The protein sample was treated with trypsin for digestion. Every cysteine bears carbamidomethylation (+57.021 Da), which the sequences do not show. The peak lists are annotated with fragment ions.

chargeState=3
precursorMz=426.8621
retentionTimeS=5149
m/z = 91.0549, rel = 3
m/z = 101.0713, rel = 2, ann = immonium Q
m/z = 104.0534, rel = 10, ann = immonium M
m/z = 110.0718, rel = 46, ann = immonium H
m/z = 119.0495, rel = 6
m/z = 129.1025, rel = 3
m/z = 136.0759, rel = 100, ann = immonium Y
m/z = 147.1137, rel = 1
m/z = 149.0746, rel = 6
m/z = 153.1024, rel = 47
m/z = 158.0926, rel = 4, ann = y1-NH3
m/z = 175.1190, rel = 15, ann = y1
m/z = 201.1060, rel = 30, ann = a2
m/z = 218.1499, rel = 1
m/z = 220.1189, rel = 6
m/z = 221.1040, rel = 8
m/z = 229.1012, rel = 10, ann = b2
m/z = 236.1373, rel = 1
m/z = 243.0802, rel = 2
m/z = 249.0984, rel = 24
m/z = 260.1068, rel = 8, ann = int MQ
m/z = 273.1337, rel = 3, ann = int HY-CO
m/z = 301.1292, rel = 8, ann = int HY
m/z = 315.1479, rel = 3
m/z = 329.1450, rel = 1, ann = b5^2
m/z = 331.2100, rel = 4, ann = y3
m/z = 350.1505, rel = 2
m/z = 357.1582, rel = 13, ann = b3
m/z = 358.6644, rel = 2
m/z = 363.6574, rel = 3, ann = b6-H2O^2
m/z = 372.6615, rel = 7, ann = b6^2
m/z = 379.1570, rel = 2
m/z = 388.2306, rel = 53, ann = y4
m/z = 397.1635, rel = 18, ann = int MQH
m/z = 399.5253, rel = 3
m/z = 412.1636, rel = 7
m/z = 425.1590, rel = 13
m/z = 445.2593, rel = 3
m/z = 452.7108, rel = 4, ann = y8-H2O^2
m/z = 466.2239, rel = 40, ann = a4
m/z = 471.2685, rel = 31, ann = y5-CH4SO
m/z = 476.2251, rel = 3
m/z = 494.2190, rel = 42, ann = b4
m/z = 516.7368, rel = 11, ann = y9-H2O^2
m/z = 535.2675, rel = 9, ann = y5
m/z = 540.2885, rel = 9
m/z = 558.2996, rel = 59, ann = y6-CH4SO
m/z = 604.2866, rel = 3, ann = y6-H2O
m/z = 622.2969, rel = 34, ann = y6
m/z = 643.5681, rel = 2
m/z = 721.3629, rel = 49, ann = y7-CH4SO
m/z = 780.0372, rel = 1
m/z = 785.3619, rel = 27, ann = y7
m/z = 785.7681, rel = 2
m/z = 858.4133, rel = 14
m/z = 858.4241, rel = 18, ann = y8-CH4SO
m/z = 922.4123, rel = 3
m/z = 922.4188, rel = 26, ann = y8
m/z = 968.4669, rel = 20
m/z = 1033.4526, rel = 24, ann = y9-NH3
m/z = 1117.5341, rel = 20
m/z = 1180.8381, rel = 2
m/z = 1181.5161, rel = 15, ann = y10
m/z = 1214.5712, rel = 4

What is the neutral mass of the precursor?
The expression (m/z − 1.00728) × 3 evaluates to 1277.564 Da.

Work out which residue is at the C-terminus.
Arginine, R.

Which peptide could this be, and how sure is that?
PMQHYSM(+15.99)GGVR
Confidence: high, 99%

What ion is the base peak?
The peak at m/z 136.0759 is assigned to immonium Y, which represents the immonium ion of tyrosine.

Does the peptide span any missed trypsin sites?
No missed sites.

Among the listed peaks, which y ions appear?
y1, y3, y4, y5, y6, y7, y8 and y10.

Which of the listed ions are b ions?
b2, b3, b4, b5 and b6.